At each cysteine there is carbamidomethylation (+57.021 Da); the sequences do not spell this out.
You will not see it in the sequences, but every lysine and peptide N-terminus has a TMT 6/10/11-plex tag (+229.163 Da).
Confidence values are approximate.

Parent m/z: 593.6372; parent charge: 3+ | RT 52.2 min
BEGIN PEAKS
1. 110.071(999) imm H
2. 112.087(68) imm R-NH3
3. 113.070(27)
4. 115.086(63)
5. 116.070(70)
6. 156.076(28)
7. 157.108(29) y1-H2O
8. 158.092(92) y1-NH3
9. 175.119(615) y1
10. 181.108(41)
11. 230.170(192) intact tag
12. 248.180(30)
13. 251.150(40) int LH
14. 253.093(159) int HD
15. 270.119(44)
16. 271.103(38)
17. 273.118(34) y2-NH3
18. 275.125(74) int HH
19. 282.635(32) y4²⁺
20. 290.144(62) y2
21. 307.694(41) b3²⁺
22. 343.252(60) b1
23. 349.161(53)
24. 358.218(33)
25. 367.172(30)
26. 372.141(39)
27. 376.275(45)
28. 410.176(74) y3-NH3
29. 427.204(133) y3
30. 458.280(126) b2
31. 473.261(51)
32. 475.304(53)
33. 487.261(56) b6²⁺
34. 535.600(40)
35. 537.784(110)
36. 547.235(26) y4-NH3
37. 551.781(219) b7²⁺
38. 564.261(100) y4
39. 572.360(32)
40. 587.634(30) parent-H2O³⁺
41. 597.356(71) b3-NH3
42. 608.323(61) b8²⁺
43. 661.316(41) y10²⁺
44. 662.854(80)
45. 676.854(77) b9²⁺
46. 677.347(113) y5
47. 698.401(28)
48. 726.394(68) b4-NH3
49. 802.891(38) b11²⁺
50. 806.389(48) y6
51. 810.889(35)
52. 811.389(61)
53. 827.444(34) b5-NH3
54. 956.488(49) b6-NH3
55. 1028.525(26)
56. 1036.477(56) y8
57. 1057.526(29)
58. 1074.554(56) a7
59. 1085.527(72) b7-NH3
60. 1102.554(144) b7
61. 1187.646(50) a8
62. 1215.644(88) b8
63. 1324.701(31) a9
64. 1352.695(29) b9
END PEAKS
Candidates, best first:
- LDRETEELHHDR (almost certain)
Modifications: only the fixed ones; Formula: C71[13C]4H120N23[15N]O26; Monoisotopic mass: 1777.8910 Da; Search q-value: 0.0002; Protein: Endothelial differentiation-related factor 1 (EDF1, O60869); Residues: 61-72; Protein's organism: Homo sapiens; Measured neutral mass: 1777.890 Da

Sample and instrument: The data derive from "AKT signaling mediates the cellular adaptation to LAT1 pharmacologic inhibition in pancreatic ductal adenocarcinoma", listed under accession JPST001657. The biological material was derived from Homo sapiens. Cell lysates digested, labelled with tandem mass tags, phosphopeptides enriched by immobilized metal affinity chromatography (stepwise elution fractions); LC-MS/MS on a Q Exactive with MS2-based TMT quantitation. Sample conditions: strain: MIA PaCa-2; material: cells. Digestion was done with trypsin. MS instrument: Q Exactive.